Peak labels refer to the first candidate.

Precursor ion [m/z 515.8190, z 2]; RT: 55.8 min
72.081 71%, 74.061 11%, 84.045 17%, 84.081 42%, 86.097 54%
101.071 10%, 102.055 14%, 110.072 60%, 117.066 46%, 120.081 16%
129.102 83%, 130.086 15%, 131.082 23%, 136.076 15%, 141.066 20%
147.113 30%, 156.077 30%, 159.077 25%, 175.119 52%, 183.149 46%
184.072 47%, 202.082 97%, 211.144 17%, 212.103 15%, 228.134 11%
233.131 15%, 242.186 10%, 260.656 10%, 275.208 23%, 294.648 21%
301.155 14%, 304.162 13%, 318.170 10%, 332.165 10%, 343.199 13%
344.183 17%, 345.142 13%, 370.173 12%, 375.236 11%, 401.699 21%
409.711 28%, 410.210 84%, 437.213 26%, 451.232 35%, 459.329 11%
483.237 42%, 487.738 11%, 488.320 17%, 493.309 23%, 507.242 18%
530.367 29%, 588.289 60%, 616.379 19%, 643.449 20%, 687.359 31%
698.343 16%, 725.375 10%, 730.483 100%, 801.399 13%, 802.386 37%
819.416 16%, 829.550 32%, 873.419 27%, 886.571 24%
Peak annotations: 72.081 is imm(V) | 84.081 is imm(K-NH3) | 86.097 is imm(L/I) | 117.066 is a(1) | 129.102 is y(1)-H2O | 130.086 is y(1)-NH3 | 147.113 is y(1) | 184.072 is b(2)-H2O | 202.082 is b(2) | 275.208 is y(2) | 343.199 is internal SLAA | 370.173 is b(4)-H2O | 459.329 is y(4) | 530.367 is y(5) | 643.449 is y(6) | 730.483 is y(7) | 829.550 is y(8) | 886.571 is y(9)
Best hit: (cam)-SGVSLAALKK
Match probability: 85%
Competing matches: anything else - 15%
Modified residues: carbamidomethylation on the N-terminus | Mass error: +5.0 ppm | Share of listed intensity explained: 41% | Bond coverage: 8 of 9 | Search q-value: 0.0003 | Observed mass: 1029.623 Da | Order not fixed by the main ion series: A7-L8

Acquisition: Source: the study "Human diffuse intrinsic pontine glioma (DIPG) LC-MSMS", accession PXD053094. Organism(s): Homo sapiens. Whole-cell lysates of DIPG cells immunoprecipitated with anti-Flag affinity gel, eluates run on SDS-PAGE, Coomassie-stained bands excised, in-gel digested and analysed by LC-MS/MS on a Q Exactive HF; database search against human UniProt at 1% FDR. Sample conditions: material: anti-Flag immunoprecipitate from whole-cell lysate; extract: Flag affinity pull-down, SDS-PAGE gel bands. Proteolysis: trypsin. Mass spectrometer Q Exactive HF, fragmentation HCD.